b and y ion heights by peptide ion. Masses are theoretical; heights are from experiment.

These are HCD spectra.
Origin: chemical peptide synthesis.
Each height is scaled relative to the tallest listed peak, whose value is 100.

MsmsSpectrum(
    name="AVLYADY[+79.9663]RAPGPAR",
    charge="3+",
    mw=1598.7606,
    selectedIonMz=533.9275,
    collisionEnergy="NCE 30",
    peaks=[(171.113, 24, "b2"), (175.119, 7, "y1"), (284.197, 9, "b3"), (343.209, 1, "y3"), (400.230, 1, "y4"), (484.229, 54, "y8²⁺"), (497.283, 11, "y5"), (541.743, 12, "y9²⁺"), (577.261, 64, "y10²⁺"), (658.793, 100, "y11²⁺"), (715.335, 90, "y12²⁺"), (764.869, 2, "y13²⁺")]
)

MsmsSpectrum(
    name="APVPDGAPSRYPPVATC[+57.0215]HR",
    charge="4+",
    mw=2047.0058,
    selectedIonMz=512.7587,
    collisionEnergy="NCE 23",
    peaks=[(169.097, 11, "b2"), (268.166, 12, "b3"), (287.132, 1, "y4²⁺"), (322.650, 2, "y5²⁺"), (469.237, 1, "y8²⁺"), (472.209, 2, "y3"), (523.597, 1, "y14³⁺"), (556.280, 5, "b11²⁺"), (561.939, 1, "y15³⁺"), (573.256, 4, "y4"), (594.290, 100, "y16³⁺"), (604.807, 2, "b12²⁺"), (627.313, 18, "y17³⁺"), (644.293, 5, "y5"), (659.664, 1, "y18³⁺"), (702.867, 2, "b14²⁺"), (720.862, 8, "y12²⁺"), (738.386, 2, "b15²⁺"), (784.891, 2, "y14²⁺"), (842.405, 2, "y15²⁺")]
)

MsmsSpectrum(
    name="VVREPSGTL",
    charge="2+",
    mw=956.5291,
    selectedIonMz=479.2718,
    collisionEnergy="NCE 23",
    peaks=[(132.102, 55, "y1"), (199.144, 21, "b2"), (233.150, 26, "y2"), (290.171, 5, "y3"), (334.690, 2, "b6²⁺"), (355.245, 10, "b3"), (363.201, 3, "b7²⁺"), (413.725, 69, "b8²⁺"), (474.256, 10, "y5"), (484.288, 16, "b4"), (581.341, 5, "b5"), (603.298, 3, "y6"), (668.373, 29, "b6"), (725.394, 52, "b7"), (759.400, 64, "y7"), (826.442, 100, "b8"), (858.468, 12, "y8")]
)

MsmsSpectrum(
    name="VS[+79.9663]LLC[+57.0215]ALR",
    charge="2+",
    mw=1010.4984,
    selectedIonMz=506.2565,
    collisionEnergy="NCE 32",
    peaks=[(175.119, 14, "y1"), (260.139, 3, "y4²⁺"), (267.074, 7, "b2"), (288.203, 7, "y2"), (316.681, 13, "y5²⁺"), (359.240, 23, "y3"), (380.158, 1, "b3"), (519.271, 100, "y4"), (632.355, 74, "y5"), (745.439, 27, "y6"), (912.437, 13, "y7")]
)